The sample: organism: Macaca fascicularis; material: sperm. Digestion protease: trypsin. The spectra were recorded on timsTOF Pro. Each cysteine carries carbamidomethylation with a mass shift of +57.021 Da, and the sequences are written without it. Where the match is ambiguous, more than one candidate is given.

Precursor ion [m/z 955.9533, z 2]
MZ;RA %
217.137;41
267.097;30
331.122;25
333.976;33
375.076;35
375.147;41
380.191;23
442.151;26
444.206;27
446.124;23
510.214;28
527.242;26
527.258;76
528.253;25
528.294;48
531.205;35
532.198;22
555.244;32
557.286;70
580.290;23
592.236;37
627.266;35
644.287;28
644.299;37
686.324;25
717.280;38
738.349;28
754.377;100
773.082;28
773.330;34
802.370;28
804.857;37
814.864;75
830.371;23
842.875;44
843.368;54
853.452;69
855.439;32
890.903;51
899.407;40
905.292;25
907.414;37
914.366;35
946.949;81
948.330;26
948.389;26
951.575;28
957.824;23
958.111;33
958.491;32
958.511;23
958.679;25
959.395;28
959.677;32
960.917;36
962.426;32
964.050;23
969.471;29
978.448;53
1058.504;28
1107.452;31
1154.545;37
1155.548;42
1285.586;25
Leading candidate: IIGGDTEAWDVQVHDQK
Estimated confidence: 99%
Other candidates: none
Mods: none; Chemical formula: C83H127N23O29; Theoretical neutral mass: 1909.9170 Da; Precursor error: -13.1 ppm; Explained intensity: 30%; Residues whose order the peaks leave open: G3-T6, W9-D10, H14-K17
Annotation: int GGDT at 331.122 | y4 at 527.258 | b6 at 557.286 | b7 at 686.324 | y6 at 754.377 | y15++ at 842.875 | y7 at 853.452 | y16-NH3++ at 890.903 | y16++ at 899.407 | precursor-H2O++ at 946.949 | y9 at 1154.545 | y9 isotope at 1155.548 | b12 at 1285.586